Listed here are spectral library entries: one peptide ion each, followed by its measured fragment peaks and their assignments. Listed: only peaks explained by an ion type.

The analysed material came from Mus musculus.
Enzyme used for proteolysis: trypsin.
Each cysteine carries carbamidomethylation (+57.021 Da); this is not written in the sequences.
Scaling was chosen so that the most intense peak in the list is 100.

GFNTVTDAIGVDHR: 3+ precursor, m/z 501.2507
110.071/8% [immonium H],
120.081/100% [immonium F],
175.119/15% [y1],
177.102/13% [a2],
205.096/3% [b2],
312.178/9% [y2],
583.294/12% [y5],
696.378/3% [y6],
767.407/3% [y7],
806.376/4% [b8],
983.481/5% [y9]
Conf.: 99%

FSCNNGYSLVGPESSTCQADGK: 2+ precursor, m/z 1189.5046
129.102/4% [y1-H2O],
133.043/5% [immonium C(cam)],
147.113/3% [y1],
319.161/9% [y3],
377.129/5% [b3-H2O],
390.197/7% [y4],
518.259/4% [y5],
606.200/4% [b5-NH3],
623.225/4% [b5],
663.218/10% [b6-NH3],
678.290/9% [y6],
680.240/5% [b6],
779.334/7% [y7],
826.290/5% [b7-NH3],
866.368/11% [y8],
953.394/14% [y9],
1026.403/4% [b9-NH3],
1043.424/3% [b9],
1179.490/26% [y11],
1218.498/9% [y12-H2O],
1236.515/100% [y12],
1335.584/27% [y13],
1448.660/11% [y14],
1535.700/14% [y15],
1755.794/4% [y17]
Conf.: 99%

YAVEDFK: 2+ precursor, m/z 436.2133
102.055/4% [immonium E],
120.081/10% [immonium F],
129.102/44% [y1-H2O],
130.086/7% [y1-NH3],
136.076/100% [immonium Y],
143.118/8% [int(AV-CO)],
147.113/14% [y1],
171.113/9% [int(AV)],
201.124/3% [int(VE-CO)],
207.113/30% [a2],
229.120/3% [int(VE)],
235.107/13% [b2],
294.181/23% [y2],
344.145/8% [int(VED)],
409.208/8% [y3],
415.185/2% [int(AVED)],
520.240/4% [y4-H2O],
538.250/9% [y4],
637.320/18% [y5],
708.355/18% [y6]
Conf.: 99%

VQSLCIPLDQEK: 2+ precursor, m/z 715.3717
101.071/3% [immonium Q],
102.055/2% [immonium E],
129.102/12% [y1-H2O],
130.086/3% [y1-NH3],
133.043/6% [immonium C(cam)],
147.113/5% [y1],
173.128/4% [int(SL-CO)],
198.088/2% [int(QS-H2O)],
200.139/5% [a2],
201.122/4% [int(SL)],
211.108/20% [b2-NH3],
211.144/3% [int(IP)],
216.097/4% [int(QS)],
228.134/39% [b2],
246.126/3% [int(LC-CO)],
274.122/5% [int(LC)],
297.156/13% [b3-H2O],
298.138/2% [b3-NH3],
311.171/3% [int(QSL-H2O)],
315.166/15% [b3],
326.170/5% [int(PLD)],
329.182/3% [int(QSL)],
361.152/9% [int(SLC)],
386.204/5% [y3-H2O],
387.185/5% [y3-NH3],
404.214/8% [y3],
410.237/4% [b4-H2O],
454.230/7% [int(PLDQ)],
519.240/11% [y4],
583.271/10% [int(PLDQE)],
632.322/3% [y5],
656.826/4% [y11-H2O²⁺],
711.365/6% [y6-H2O],
712.352/4% [y6-NH3],
729.377/100% [y6],
842.461/16% [y7],
1002.491/22% [y8],
1115.569/9% [y9],
1202.606/40% [y10],
1313.641/3% [y11-NH3]
Conf.: 99%

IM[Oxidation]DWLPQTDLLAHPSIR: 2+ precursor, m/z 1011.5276
110.072/4% [immonium H],
159.091/7% [immonium W],
175.119/7% [y1],
197.128/3% [b2-CH4SO],
226.118/5% [int(PQ)],
261.126/16% [b2],
263.069/6% [int(M[Oxidation]D)],
272.175/3% [int(WL-CO)],
300.170/4% [int(WL)],
312.155/3% [b3-CH4SO],
376.153/32% [b3],
415.200/6% [int(DWL)],
442.192/5% [int(PQTD)],
449.149/13% [int(M[Oxidation]DW)],
455.262/3% [y4-NH3],
472.288/34% [y4],
498.234/6% [b4-CH4SO],
534.237/29% [a4],
555.278/3% [int(PQTDL)],
562.232/24% [b4],
609.346/15% [y5],
611.322/5% [b5-CH4SO],
668.357/2% [int(PQTDLL)],
674.373/13% [y12²⁺],
680.382/10% [y6],
793.472/6% [y7],
906.553/13% [y8],
1021.571/5% [y9],
1122.630/8% [y10],
1250.691/3% [y11],
1330.706/5% [y12-NH3],
1347.738/100% [y12],
1460.824/9% [y13]
Conf.: 99%